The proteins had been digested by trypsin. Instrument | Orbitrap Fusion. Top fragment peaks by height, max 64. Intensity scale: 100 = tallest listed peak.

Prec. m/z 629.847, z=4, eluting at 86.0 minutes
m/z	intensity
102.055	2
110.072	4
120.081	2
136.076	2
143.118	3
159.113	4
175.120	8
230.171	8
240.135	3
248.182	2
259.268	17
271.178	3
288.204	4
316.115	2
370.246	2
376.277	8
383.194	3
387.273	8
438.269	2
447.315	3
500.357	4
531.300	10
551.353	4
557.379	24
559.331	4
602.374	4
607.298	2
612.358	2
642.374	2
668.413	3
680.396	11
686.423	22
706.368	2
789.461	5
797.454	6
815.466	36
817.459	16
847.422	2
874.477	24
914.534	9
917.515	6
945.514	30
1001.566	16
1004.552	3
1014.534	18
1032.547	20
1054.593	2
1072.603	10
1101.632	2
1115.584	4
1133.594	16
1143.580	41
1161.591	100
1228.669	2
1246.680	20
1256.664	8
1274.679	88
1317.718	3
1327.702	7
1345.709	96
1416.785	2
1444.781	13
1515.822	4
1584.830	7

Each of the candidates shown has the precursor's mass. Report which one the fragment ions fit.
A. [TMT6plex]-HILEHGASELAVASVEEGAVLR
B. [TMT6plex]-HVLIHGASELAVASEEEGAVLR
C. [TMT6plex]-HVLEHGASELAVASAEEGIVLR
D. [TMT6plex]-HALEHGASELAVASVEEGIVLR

Best fit: D
Matched b and y ion counts: 3 for A, 3 for B, 7 for C and 22 for D.

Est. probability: 99%
Peak assignments: immonium E at 102.055; immonium H at 110.072; y1+ at 175.120; tag ion at 230.171; y2-NH3+ at 271.178; y2+ at 288.204; EEG internal at 316.115; y3-NH3+ at 370.246; y3+ at 387.273; b2+ at 438.269; y4+ at 500.357; b3+ at 551.353; y5+ at 557.379; y6-H2O+ at 668.413; b4+ at 680.396; y6+ at 686.423; a5+ at 789.461; y7-H2O+ at 797.454; y7+ at 815.466; b5+ at 817.459; b6+ at 874.477; y8+ at 914.534; a7+ at 917.515; b7+ at 945.514; y9+ at 1001.566; a8+ at 1004.552; b8-H2O+ at 1014.534; b8+ at 1032.547; y10-H2O+ at 1054.593; y10+ at 1072.603; a9+ at 1133.594; b9-H2O+ at 1143.580; b9+ at 1161.591; a10+ at 1246.680; b10-H2O+ at 1256.664; b10+ at 1274.679; a11+ at 1317.718; b11-H2O+ at 1327.702; b11+ at 1345.709; a12+ at 1416.785; b12+ at 1444.781; b13+ at 1515.822; b14-H2O+ at 1584.830